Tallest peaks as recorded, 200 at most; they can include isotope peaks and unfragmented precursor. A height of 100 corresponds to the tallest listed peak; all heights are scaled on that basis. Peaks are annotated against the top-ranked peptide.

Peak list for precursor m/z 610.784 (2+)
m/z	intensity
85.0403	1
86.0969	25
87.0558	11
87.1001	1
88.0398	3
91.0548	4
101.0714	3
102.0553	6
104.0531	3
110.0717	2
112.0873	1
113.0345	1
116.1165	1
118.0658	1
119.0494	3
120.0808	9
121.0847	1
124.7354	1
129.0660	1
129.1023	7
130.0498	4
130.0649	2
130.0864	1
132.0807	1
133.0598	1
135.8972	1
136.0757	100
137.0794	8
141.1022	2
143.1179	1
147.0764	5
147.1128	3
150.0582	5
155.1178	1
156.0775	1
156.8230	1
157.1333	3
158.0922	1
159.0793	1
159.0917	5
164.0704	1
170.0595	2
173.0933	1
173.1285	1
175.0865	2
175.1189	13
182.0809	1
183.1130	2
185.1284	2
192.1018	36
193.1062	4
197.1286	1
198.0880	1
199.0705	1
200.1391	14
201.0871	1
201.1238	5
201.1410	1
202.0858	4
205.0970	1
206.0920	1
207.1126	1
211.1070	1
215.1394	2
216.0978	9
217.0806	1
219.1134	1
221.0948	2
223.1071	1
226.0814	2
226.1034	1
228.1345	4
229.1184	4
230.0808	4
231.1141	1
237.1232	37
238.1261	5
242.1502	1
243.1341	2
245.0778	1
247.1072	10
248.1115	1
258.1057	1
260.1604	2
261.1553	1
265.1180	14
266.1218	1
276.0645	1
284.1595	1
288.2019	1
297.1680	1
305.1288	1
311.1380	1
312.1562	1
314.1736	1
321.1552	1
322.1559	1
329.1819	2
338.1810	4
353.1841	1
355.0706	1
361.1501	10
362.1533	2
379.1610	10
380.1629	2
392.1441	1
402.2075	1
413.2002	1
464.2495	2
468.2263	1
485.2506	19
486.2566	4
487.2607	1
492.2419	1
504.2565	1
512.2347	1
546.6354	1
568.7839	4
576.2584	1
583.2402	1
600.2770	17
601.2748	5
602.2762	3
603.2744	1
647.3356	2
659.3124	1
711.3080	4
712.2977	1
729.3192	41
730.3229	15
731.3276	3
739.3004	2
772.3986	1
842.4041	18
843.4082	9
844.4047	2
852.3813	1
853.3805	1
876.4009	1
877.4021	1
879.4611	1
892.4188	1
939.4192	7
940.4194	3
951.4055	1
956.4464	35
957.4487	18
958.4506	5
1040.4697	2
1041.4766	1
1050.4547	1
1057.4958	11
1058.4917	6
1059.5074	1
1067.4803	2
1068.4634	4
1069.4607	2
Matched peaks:
175.12: y1
338.18: y2
485.25: y3
600.28: y4
729.32: y5
842.40: y6
956.45: y7
1057.50: y8
265.12: b2
379.16: b3
492.24: b4
158.09: y1-NH3
321.16: y2-NH3
468.23: y3-NH3
711.31: y5-H2O
712.30: y5-NH3
939.42: y7-NH3
1040.47: y8-NH3
247.11: b2-H2O
361.15: b3-H2O
237.12: a2
464.25: a4
198.09: internal TN-H2O
200.14: internal NI-CO
215.14: internal IE-CO
216.10: internal TN
217.08: internal ED-CO
228.13: internal NI
243.13: internal IE
245.08: internal ED
311.14: internal FY
329.18: internal TNI
392.14: internal EDF
86.10: immonium L/I
87.06: immonium N
88.04: immonium D
102.06: immonium E
112.09: immonium R-NH3
120.08: immonium F
136.08: immonium Y
87.10: immonium L/I iso1
121.08: immonium F iso1
137.08: immonium Y iso1
201.14: internal NI-CO iso1
238.13: a2 iso1
248.11: b2-H2O iso1
266.12: b2 iso1
362.15: b3-H2O iso1
380.16: b3 iso1
486.26: y3 iso1
487.26: y3 iso2
601.27: y4 iso1
602.28: y4 iso2
603.27: y4 iso3
730.32: y5 iso1
731.33: y5 iso2
843.41: y6 iso1
844.40: y6 iso2
940.42: y7-NH3 iso1
957.45: y7 iso1
958.45: y7 iso2
1041.48: y8-NH3 iso1
1058.49: y8 iso1
Likeliest peptide: YTNIEDFYR, very strong, 99%
Calculated monoisotopic mass: 1219.5510 Da
Taxon: Homo sapiens
Observed mass: 1219.553 Da

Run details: The biological material was derived from Homo sapiens. Recorded for this sample: material: peripheral blood mononuclear cell nuclear extract; treatment: none (nuclear proteome); extract: nuclear extract, FASP digest; method: label-free, SAX fractionation; fraction: SAX pH 3. Precursor fragmentation: HCD.